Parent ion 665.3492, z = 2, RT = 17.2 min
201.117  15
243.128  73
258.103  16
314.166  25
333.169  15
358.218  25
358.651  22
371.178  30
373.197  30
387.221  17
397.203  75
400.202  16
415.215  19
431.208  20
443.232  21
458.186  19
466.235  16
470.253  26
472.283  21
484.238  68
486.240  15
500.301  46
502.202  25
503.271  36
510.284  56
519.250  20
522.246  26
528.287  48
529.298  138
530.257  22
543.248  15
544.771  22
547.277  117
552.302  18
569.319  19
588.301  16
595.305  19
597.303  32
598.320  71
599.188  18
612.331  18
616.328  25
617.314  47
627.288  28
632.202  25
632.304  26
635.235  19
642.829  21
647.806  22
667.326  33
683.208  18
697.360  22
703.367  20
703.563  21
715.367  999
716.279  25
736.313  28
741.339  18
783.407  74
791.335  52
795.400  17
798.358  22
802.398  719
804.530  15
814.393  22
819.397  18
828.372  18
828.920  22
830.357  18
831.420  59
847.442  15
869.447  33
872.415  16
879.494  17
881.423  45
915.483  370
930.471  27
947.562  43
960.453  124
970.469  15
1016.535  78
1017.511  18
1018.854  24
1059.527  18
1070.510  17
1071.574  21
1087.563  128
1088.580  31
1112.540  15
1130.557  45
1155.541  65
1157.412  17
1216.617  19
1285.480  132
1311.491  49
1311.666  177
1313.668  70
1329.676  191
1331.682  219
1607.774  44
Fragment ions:
mz,ion
547.277,y5
715.367,y7
802.398,y8
915.483,y9
1016.535,y10
1087.563,y11
1216.617,y12
243.128,b2
314.166,b3
415.215,b4
530.257,y5-NH3
697.360,y7-H2O
397.203,b4-H2O
510.284,b5-H2O
387.221,a4
Top candidate: IEATLSPAPTSSR [0.99]
Modified residues: none; Calculated mass: 1328.6936 Da; Explained intensity: 46%; Bonds covered: 7 of 12; Observed mass: 1328.684 Da

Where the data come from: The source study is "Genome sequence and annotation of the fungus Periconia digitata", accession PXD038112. Source organism: Periconia digitata. Sample details: strain: Y3 (CNCM I-4278); material: mycelium. enzyme=trypsin. Acquisition was done on timsTOF Pro.